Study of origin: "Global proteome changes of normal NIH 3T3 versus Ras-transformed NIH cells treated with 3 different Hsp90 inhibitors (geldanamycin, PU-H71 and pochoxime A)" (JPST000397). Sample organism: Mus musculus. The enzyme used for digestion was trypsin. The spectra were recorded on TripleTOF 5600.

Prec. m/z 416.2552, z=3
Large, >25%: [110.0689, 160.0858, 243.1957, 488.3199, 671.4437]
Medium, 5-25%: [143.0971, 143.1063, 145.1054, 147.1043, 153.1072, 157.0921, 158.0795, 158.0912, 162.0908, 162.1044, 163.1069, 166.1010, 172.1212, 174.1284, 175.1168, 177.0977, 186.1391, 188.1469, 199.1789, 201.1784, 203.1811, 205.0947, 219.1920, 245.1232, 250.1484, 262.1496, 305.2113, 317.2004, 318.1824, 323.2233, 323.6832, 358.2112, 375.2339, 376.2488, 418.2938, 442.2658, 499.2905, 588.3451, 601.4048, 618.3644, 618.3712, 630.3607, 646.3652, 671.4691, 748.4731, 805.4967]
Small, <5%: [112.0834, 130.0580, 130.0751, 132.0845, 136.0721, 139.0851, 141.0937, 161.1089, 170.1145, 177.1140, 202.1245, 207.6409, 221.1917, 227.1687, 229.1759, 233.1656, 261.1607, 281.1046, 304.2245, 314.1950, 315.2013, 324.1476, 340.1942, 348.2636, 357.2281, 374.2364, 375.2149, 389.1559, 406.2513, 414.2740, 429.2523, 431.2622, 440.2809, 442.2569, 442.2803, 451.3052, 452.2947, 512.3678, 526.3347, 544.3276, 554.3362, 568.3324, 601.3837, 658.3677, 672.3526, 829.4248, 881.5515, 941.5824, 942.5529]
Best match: (+304.21)-HGFLILSR, confident
Monoisotopic mass: 1245.7500 Da; Error: -5.0 ppm; Matched intensity: 34%; Protein's organism: Mus musculus; Neutral mass: 1245.744 Da; Residues whose order the peaks leave open: none
Fragment assignments:
110.07,immonium H
158.09,y1-NH3
175.12,y1
245.12,y2-NH3
250.15,b2++
262.15,y2
305.21,tag ion
318.18,int. GFL
323.68,b3++
357.23,y3-H2O
358.21,y3-NH3
375.23,y3
414.27,a1
431.26,int. GFLI
442.27,b1
488.32,y4
499.29,b2
601.40,y5
618.36,a3
646.37,b3
748.47,y6
805.50,y7